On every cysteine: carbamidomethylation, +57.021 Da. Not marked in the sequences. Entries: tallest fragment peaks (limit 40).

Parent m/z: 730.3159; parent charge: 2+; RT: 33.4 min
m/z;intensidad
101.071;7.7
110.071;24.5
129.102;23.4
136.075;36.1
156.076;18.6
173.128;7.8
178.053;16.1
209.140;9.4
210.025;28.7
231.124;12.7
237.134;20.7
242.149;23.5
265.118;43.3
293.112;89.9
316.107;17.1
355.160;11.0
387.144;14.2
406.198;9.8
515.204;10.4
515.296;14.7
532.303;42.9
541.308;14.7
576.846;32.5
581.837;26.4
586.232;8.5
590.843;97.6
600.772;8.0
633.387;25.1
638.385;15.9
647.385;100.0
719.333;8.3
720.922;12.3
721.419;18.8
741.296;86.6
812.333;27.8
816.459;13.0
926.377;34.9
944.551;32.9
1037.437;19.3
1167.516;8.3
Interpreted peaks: 293.112 (b2+) | 741.296 (y6+) | 265.118 (a2+) | 136.075 (immonium Y) | 926.377 (y8+) | 812.333 (y7+) | 110.071 (immonium H) | 242.149 (int IQ) | 156.076 (y1+) | 316.107 (y2+) | 387.144 (y3+) | 355.160 (int PEQ) | 515.204 (y4+) | 406.198 (b3+) | 586.232 (int PEQAC) | 719.333 (b6+) | 1167.516 (y10+) | 101.071 (immonium Q)
Proposed peptides:
1. YEIQNAPEQACH (0.99)
PTMs: only the fixed ones
Elemental formula: C61H90N18O22S
Calculated mass: 1458.6198 Da
Explained intensity: 45%
Cleavages seen: 9 of 11
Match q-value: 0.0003
Protein's organism: Homo sapiens
Neutral mass: 1458.617 Da

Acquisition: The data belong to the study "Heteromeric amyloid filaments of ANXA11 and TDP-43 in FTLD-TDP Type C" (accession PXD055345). Biological source: Homo sapiens. Protease: chymotrypsin. Instrument = Q Exactive Plus; fragmentation = HCD.